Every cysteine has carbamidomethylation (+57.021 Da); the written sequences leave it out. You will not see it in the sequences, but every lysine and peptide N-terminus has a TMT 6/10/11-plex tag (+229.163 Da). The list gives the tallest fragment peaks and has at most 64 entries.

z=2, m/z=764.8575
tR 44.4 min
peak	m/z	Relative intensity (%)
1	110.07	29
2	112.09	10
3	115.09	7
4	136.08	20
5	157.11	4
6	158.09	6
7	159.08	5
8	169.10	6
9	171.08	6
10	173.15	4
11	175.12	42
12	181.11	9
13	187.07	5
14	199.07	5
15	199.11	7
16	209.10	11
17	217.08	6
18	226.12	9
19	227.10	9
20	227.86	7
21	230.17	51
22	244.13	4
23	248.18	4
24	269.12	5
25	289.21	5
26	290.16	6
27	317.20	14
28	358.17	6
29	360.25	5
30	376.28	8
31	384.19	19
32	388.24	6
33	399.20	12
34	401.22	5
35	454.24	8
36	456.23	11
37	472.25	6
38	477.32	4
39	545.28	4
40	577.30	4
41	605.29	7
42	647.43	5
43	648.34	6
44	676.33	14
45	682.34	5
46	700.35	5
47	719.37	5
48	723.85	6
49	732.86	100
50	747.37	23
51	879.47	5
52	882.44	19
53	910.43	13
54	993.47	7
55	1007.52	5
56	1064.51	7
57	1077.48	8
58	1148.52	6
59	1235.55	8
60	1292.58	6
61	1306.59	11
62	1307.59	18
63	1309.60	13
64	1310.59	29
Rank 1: SAGCAAYM(ox)APER
Confidence: 0.99
Lower-ranked matches: -
Modified residues: oxidation on M8 | Elemental formula: C60[13C]4H102N17[15N]O21S2 | Mass error: -0.6 ppm | Share of listed intensity explained: 58% | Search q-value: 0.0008 | Protein match: Dual specificity mitogen-activated protein kinase kinase hemipterous (hep, Q23977) | Protein's organism: Drosophila melanogaster | Measured neutral mass: 1527.700 Da
Identified fragments: 732.86 [parent-CH4SO++] | 230.17 [whole tag] | 175.12 [y1+] | 747.37 [b6+] | 136.08 [immonium Y] | 384.19 [y3-NH3+] | 882.44 [a7+] | 676.33 [b5+] | 317.20 [b1+] | 910.43 [b7+] | 112.09 [immonium R-NH3] | 454.24 [y4-H2O+] | 1077.48 [y10-CH4SO+] | 993.47 [b8-CH4SO+] | 605.29 [b4+] | 1064.51 [b9-CH4SO+] | 158.09 [y1-NH3+] | 648.34 [a5+] | 388.24 [b2+] | 472.25 [y4+] | 1148.52 [y11-CH4SO+] | 360.25 [a2+] | 289.21 [a1+] | 401.22 [y3+] | 719.37 [a6+] | 577.30 [a4+] | 157.11 [y1-H2O+]

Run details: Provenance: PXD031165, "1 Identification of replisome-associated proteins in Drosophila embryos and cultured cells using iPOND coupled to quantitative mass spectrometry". The sample was sourced from Drosophila melanogaster. Peptides were generated by digestion with trypsin. Fragmentation: HCD.